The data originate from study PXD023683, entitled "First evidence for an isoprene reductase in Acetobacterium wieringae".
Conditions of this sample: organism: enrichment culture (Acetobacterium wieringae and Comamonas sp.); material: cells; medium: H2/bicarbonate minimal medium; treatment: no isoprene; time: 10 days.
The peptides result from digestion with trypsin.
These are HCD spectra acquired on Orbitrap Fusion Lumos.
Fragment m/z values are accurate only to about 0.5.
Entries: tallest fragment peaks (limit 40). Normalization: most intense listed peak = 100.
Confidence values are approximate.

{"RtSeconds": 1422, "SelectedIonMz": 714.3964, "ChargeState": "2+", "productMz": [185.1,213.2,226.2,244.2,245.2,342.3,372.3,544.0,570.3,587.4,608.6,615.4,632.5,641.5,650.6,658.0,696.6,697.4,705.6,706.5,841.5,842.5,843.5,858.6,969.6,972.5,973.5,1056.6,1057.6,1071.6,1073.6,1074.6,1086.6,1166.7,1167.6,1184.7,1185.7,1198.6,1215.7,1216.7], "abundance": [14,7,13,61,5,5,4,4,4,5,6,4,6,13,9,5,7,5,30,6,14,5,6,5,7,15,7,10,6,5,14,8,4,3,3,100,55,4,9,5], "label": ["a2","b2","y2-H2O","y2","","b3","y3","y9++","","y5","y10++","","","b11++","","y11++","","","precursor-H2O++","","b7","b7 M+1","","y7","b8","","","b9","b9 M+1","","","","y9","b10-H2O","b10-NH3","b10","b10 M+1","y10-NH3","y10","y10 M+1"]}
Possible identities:
1. LVELDRDQSKPK [almost certain, 99%]
Molecular formula: C61H106N18O21; Theoretical neutral mass: 1426.7780 Da; Error: +0.2 ppm; Cleavages seen: 9 of 11; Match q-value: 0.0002; Stretches of unproven order: L4-D5, R6-D7